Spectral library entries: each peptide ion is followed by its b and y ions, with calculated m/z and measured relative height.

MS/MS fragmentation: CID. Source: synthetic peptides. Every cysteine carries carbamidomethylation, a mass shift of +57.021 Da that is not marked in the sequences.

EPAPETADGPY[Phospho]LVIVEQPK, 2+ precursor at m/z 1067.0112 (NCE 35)
372.2242 / 3 y3; 395.1925 / 2 b4; 501.2667 / 13 y4; 524.2351 / 2 b5;
584.8043 / 3 y9++; 600.3351 / 34 y5; 625.2828 / 2 b6; 696.3199 / 3 b7;
713.4192 / 23 y6; 719.3549 / 3 y12++; 754.8735 / 2 y13++; 805.3973 / 4 y14++;
811.3469 / 22 b8; 812.4876 / 13 y7; 868.3683 / 3 b9; 918.4449 / 82 y16++;
925.5717 / 5 y8; 953.9636 / 29 y17++; 1002.4899 / 2 y18++; 1168.6013 / 1 y9;
1208.4507 / 2 b11; 1265.6542 / 15 y10; 1321.5348 / 3 b12; 1322.6755 / 100 y11;
1420.6031 / 5 b13; 1437.7025 / 45 y12; 1508.7396 / 17 y13; 1533.6873 / 2 b14;
1609.7874 / 16 y14; 1632.7557 / 2 b15

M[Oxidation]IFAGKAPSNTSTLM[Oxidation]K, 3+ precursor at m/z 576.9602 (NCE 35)
261.1267 / 9 b2; 408.1952 / 8 b3; 416.7229 / 1 b8++; 479.2323 / 3 b4;
497.7473 / 3 y9++; 508.2799 / 2 y4; 517.2604 / 1 b10++; 533.2659 / 2 y10++;
536.2537 / 2 b5; 567.7842 / 13 b11++; 595.3120 / 2 y5; 597.3134 / 1 y11++;
625.8241 / 17 y12++; 661.3427 / 30 y13++; 696.3597 / 2 y6; 735.3858 / 100 b7;
791.8839 / 3 b15++; 994.4874 / 2 y9

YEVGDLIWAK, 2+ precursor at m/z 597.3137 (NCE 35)
218.1499 / 2 y2; 293.1132 / 58 b2; 373.2158 / 1 y6++; 392.1816 / 11 b3;
404.2292 / 14 y3; 449.2031 / 2 b4; 451.2607 / 5 y8++; 515.7820 / 2 y9++;
517.3133 / 11 y4; 564.2300 / 6 b5; 630.3973 / 7 y5; 677.3141 / 4 b6;
745.4243 / 6 y6; 790.3981 / 7 b7; 802.4457 / 53 y7; 901.5142 / 100 y8;
976.4775 / 3 b8; 1030.5568 / 4 y9; 1047.5145 / 3 b9

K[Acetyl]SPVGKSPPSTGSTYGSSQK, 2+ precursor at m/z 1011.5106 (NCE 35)
355.1976 / 1 b3; 449.2354 / 1 y4; 454.2660 / 8 b4; 506.2569 / 3 y5;
511.2875 / 6 b5; 639.3824 / 8 b6; 648.8069 / 3 y13++; 669.3203 / 4 y6;
726.4145 / 33 b7; 756.3704 / 1 y15++; 770.3679 / 4 y7; 784.8812 / 4 y16++;
823.4672 / 2 b8; 857.4000 / 3 y8; 874.4285 / 6 b18++; 882.9418 / 52 y18++;
914.4214 / 11 y9; 920.5200 / 2 b9; 926.4578 / 4 y19++; 938.4578 / 5 b19++;
1102.5011 / 5 y11; 1108.5997 / 4 b11; 1199.5538 / 9 y12; 1252.6532 / 1 b13;
1296.6067 / 100 y13; 1353.7009 / 3 b14; 1383.6387 / 48 y14; 1511.7336 / 4 y15;
1516.7642 / 3 b15; 1568.7551 / 19 y16; 1573.7856 / 1 b16; 1660.8177 / 1 b17;
1667.8235 / 2 y17; 1747.8497 / 2 b18; 1764.8762 / 2 y18